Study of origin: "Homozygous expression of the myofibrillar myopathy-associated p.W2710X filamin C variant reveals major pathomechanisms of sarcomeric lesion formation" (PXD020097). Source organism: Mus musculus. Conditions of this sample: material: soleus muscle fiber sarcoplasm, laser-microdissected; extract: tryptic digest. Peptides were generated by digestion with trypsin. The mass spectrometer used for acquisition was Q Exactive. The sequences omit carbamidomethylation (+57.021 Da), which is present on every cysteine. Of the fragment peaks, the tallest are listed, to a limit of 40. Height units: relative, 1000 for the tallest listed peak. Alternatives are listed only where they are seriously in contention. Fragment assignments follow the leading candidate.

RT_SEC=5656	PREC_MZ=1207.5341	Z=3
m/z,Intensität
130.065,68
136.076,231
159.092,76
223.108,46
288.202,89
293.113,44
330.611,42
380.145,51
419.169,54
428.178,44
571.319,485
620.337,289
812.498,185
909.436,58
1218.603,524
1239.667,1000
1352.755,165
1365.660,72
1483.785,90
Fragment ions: 288.202 is y2 +LR; 571.319 is y5 +PGE; 812.498 is y7 +LK; 1239.667 is y11; 620.337 is y11^2+; 1352.755 is y12 +I; 1483.785 is y13 +M; 419.169 is b3-H2O; 293.113 is internal YE; 380.145 is internal SYE; 428.178 is internal PTND; 136.076 is Y immonium; 159.092 is W immonium
Peptide call: WSYEYTDYEDLCFDSYMIPTNDLKPGELR (confidence 60%)
Measured neutral mass: 3619.580 Da